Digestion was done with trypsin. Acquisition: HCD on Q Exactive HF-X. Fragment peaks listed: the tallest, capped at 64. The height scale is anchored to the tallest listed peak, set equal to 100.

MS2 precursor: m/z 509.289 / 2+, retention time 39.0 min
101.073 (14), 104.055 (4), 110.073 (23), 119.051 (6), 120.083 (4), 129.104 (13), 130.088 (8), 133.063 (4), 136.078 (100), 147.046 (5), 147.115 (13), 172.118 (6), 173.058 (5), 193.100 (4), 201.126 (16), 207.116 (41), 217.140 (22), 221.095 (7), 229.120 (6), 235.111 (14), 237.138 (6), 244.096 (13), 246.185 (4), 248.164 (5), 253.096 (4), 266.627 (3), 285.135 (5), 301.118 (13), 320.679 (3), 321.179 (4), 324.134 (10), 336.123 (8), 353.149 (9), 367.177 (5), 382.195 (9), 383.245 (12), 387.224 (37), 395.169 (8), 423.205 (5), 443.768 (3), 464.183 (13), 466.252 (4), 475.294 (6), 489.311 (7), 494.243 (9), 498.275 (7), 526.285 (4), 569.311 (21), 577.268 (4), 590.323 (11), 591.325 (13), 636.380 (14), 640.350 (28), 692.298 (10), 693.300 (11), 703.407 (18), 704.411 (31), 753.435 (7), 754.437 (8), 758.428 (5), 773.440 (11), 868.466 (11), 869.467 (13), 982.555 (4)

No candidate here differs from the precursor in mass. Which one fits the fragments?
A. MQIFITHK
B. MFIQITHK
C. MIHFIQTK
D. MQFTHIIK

The answer is MIHFIQTK, option C. Matched b and y ions stand at 2 for A, 2 for B, 8 for C and 2 for D.

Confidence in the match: almost certain
Fragment annotation: 387.224 is y(6)^2 | 110.073 is imm H | 217.140 is a(2) | 636.380 is y(5) | 101.073 is imm Q | 147.115 is y(1) | 129.104 is y(1)-H2O | 773.440 is y(6) | 382.195 is b(3) | 130.088 is y(1)-NH3 | 489.311 is y(4) | 248.164 is y(2) | 104.055 is imm M | 120.083 is imm F | 526.285 is internal HFIQ | 443.768 is y(7)^2